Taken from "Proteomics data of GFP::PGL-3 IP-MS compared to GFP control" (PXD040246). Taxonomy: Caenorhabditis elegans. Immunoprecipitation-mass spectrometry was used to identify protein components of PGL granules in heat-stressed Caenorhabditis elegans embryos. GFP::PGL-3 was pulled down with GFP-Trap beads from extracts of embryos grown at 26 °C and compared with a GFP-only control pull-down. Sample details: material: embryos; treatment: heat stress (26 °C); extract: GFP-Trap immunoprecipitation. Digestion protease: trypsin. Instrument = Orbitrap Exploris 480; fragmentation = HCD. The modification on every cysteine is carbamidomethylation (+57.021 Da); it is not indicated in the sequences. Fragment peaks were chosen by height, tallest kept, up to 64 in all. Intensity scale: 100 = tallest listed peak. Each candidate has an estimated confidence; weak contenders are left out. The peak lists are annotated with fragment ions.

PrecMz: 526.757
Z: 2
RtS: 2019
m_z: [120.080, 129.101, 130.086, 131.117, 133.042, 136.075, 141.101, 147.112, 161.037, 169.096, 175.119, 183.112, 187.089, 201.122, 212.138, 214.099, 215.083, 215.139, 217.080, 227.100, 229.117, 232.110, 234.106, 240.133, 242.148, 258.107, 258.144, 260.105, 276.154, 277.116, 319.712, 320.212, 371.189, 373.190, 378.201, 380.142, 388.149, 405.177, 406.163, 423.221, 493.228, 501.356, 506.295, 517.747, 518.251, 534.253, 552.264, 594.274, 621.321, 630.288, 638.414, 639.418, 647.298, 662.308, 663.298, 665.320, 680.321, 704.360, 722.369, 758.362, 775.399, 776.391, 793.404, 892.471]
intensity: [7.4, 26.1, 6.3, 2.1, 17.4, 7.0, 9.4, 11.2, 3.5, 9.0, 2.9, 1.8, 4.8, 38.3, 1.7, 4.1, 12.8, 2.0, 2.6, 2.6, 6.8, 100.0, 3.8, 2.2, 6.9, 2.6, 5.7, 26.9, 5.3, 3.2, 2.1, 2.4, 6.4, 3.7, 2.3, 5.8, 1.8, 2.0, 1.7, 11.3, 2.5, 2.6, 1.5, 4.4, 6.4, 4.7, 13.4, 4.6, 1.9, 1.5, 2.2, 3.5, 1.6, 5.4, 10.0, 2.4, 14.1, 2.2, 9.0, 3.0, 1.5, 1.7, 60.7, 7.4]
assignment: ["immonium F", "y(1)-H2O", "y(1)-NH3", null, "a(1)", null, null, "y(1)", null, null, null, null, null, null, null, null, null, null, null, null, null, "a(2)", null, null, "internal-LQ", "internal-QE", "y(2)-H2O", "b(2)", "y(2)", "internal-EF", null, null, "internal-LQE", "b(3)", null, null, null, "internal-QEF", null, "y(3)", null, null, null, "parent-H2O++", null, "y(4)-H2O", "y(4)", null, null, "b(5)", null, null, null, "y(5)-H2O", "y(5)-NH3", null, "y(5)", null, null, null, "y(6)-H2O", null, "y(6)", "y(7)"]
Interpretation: CVLQEFEK
Posterior probability: 99%
Molecular formula: C46H73N11O15S
Share of listed intensity explained: 67%
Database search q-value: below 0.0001
From protein: ATP-dependent RNA helicase glh-2 (glh-2, Q966L9)
Protein positions: 779-786
Organism: Caenorhabditis elegans
Residues whose order the peaks leave open: none